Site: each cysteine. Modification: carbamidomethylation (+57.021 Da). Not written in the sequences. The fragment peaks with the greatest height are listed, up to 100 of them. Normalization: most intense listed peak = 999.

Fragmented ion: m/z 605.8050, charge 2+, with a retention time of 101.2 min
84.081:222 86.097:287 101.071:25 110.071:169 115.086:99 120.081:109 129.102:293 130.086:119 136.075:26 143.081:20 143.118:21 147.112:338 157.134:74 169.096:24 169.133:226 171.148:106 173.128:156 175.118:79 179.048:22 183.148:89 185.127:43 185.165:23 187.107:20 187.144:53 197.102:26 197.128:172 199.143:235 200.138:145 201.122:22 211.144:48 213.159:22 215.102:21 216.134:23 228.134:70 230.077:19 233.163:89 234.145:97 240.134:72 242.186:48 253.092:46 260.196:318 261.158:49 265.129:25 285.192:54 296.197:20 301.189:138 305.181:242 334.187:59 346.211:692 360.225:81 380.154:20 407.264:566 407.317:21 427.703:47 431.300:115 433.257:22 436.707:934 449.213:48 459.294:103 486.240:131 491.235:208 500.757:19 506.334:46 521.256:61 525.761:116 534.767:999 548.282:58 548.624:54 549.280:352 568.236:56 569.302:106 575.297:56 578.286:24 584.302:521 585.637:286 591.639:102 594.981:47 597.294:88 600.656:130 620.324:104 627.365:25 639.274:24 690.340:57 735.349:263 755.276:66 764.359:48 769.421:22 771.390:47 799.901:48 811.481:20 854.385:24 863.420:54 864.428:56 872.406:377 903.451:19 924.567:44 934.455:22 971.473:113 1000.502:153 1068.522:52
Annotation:
immonium K-NH3: 84.081
immonium H: 110.071
a1: 115.086
y1-H2O: 129.102
y1-NH3: 130.086
b1: 143.081
y1: 147.112
y2-H2O: 216.134
y2: 234.145
b2: 240.134
y3: 305.181
int(PVH): 334.187
y8-H2O++: 427.703
y8++: 436.707
int(PVHD): 449.213
y9++: 486.240
y5: 521.256
y10-H2O++: 525.761
y10++: 534.767
int(PVHDV): 548.282
precursor-NH3++: 597.294
y6: 620.324
y7: 735.349
y8: 872.406
y9: 971.473
y10: 1068.522
Candidate: [Carbamyl]-VPVHDVTDASK [99%]
Chemical formula: C51H83N15O19; Theoretical neutral mass: 1209.5990 Da; Precursor error: -2.9 ppm; Matched intensity: 41%; Backbone bonds with an ion: 9 of 10

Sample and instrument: The specimen is from Homo sapiens. Conditions of this sample: material: glioblastoma cell line cells. Spectra were acquired by HCD fragmentation.